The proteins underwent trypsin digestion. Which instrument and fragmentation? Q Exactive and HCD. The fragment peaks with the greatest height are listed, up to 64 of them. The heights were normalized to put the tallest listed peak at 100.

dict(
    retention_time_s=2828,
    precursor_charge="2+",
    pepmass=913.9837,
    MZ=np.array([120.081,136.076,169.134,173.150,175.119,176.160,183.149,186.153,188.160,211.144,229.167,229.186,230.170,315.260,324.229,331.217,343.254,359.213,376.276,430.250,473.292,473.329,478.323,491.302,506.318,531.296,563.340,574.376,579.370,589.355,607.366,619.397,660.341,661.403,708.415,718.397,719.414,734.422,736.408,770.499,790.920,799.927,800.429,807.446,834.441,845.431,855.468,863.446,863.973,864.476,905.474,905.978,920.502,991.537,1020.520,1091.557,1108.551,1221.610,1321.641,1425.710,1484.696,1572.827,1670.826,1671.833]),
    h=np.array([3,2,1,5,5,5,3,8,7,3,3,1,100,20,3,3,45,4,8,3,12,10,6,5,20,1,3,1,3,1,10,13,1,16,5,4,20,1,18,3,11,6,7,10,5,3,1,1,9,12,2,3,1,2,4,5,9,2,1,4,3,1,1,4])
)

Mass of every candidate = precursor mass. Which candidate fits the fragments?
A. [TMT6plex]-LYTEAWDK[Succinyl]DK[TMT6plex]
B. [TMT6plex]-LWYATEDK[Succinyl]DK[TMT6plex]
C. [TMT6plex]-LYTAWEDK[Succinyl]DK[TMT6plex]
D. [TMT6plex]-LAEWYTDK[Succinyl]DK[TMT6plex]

A, i.e. [TMT6plex]-LYTEAWDK[Succinyl]DK[TMT6plex]. Matched b and y ion counts: 13 for A, 8 for B, 11 for C and 7 for D.

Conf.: highly likely
Marked peaks:
136.076: imm. Y
230.170: whole tag
315.260: a1
343.254: b1
376.276: y1
473.292: y2-18
478.323: a2
491.302: y2
506.318: b2
579.370: a3
589.355: b3-18
607.366: b3
708.415: a4
718.397: b4-18
719.414: y3
736.408: b4
807.446: b5
834.441: y4
905.474: p-17^2
905.978: p-17^2 iso1
1020.520: y5
1091.557: y6
1108.551: b7
1321.641: y8